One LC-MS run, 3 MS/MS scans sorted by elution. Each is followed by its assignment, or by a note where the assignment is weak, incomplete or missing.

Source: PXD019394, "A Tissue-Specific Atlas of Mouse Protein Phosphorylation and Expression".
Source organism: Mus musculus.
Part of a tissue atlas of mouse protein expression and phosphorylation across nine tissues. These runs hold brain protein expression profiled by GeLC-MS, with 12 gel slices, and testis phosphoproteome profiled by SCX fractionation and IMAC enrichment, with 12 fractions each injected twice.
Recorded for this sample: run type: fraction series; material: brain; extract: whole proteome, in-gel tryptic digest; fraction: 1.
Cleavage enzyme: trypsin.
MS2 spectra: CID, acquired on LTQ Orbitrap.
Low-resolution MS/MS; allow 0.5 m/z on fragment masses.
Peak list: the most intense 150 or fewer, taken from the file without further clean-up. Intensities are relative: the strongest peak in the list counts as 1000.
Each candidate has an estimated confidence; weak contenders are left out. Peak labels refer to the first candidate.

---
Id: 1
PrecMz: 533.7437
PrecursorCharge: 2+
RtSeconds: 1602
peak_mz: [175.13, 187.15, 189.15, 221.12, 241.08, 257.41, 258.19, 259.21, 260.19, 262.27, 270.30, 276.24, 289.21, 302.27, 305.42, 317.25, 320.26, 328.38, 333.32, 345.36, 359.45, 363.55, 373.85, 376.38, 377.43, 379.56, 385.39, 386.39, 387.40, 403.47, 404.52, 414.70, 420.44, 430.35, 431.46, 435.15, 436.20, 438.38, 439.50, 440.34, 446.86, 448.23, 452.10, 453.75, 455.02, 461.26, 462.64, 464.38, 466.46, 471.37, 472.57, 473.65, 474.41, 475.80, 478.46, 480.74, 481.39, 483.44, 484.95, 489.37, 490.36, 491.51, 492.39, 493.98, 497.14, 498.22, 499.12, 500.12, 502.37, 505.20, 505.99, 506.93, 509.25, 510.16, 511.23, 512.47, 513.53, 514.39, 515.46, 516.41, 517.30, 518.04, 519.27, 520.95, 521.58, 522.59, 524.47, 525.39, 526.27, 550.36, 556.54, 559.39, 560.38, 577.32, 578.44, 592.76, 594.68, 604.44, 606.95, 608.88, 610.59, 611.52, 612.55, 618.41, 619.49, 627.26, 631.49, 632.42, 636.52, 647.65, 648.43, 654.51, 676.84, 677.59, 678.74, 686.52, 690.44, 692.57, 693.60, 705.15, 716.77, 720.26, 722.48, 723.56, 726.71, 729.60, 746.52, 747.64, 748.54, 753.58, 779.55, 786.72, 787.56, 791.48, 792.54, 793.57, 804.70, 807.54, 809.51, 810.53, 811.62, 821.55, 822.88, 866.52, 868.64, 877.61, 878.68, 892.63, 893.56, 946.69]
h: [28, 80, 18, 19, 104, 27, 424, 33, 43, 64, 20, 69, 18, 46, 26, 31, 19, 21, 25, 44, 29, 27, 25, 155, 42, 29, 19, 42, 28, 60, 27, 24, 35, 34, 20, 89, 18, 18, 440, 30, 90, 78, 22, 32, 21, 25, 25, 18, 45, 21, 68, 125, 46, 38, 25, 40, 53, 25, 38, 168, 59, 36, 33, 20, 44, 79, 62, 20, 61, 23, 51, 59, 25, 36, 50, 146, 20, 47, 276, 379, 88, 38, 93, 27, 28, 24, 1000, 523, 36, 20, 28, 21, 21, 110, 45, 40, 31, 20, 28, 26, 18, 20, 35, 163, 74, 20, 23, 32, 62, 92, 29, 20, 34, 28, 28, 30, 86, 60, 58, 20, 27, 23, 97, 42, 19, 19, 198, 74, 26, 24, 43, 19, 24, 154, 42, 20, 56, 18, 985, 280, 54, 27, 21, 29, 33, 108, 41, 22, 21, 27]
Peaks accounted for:
y2 +TR	276.24
b2 +TC(+57.02)	262.27
b4 +GE	448.23
b5 +E	577.32
b6 +L	690.44
b7 +T	791.48
y2-H2O	258.19
precursor-H2O^2+	524.47
b5 isotope	578.44
b7 isotope	792.54
ID: TC(+57.02)GEELTTR
Est. probability: 50%
Also possible: other (50%)

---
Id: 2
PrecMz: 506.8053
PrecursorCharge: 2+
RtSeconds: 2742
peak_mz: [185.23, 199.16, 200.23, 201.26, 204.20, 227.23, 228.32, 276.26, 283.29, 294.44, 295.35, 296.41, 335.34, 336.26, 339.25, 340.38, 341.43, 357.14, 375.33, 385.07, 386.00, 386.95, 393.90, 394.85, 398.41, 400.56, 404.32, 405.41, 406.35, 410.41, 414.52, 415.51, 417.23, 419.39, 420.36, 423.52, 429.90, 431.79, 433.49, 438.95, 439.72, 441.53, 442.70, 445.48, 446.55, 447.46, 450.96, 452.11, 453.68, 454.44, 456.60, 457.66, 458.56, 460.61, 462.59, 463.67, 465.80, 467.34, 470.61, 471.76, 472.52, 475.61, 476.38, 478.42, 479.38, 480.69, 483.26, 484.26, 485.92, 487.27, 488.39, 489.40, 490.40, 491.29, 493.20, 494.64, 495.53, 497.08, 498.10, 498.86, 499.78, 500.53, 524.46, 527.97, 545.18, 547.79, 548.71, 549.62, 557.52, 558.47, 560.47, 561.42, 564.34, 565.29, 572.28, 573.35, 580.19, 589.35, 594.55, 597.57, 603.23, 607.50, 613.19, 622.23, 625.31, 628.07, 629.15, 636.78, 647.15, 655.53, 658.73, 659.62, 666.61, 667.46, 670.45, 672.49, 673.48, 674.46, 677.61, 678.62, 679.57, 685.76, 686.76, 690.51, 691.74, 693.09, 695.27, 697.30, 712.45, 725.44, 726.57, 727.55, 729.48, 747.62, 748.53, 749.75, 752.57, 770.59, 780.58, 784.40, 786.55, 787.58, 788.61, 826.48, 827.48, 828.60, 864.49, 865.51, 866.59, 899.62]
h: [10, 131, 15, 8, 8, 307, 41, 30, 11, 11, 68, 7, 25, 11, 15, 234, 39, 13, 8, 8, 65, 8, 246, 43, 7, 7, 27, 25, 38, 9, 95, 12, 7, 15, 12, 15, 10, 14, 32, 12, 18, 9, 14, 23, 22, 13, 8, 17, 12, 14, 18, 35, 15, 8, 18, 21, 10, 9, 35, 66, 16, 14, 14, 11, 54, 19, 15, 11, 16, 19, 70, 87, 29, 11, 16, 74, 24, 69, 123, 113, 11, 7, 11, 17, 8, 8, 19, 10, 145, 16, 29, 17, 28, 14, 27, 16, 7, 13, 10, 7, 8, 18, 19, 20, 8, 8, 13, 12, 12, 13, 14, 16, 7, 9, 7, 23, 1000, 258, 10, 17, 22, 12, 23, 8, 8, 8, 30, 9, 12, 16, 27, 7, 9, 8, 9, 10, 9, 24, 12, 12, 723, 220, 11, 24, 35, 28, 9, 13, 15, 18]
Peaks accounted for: nothing assigned
ID: no peptide assigned

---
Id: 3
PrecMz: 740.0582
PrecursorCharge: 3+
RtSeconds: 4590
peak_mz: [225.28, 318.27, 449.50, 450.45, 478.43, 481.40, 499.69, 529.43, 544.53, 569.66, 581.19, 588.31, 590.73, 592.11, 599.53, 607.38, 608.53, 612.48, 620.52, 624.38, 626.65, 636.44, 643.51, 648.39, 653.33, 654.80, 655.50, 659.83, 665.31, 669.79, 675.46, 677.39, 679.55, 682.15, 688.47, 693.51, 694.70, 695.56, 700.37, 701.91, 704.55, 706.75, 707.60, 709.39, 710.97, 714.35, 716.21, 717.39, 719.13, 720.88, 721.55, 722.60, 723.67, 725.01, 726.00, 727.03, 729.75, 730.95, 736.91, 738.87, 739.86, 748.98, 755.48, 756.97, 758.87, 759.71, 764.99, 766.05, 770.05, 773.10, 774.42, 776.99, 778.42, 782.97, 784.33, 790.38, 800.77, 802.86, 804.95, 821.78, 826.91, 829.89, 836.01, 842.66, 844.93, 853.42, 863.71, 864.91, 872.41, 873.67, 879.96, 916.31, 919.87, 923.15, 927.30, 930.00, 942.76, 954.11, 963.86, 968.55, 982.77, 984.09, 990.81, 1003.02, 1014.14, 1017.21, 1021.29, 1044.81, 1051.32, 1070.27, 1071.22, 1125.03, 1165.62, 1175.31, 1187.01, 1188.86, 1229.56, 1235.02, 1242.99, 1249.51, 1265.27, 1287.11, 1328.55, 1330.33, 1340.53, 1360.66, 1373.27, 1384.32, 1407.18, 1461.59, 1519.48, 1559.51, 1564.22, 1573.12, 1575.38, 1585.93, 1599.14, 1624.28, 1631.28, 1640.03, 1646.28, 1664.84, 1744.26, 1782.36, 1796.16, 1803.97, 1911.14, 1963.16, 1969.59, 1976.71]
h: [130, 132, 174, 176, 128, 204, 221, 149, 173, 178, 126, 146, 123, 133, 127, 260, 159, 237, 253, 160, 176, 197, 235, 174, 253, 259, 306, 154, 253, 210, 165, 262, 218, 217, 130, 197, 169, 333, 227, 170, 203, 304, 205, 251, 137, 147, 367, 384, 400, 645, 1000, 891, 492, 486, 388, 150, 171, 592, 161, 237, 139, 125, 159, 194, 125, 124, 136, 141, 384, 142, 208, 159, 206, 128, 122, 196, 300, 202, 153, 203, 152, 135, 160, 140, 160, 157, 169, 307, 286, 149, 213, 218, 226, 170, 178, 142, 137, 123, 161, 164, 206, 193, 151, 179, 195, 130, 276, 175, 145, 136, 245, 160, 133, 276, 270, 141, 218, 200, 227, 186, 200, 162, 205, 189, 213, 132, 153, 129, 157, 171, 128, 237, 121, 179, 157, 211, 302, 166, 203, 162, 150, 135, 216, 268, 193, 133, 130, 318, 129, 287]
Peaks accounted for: nothing assigned
ID: no peptide assigned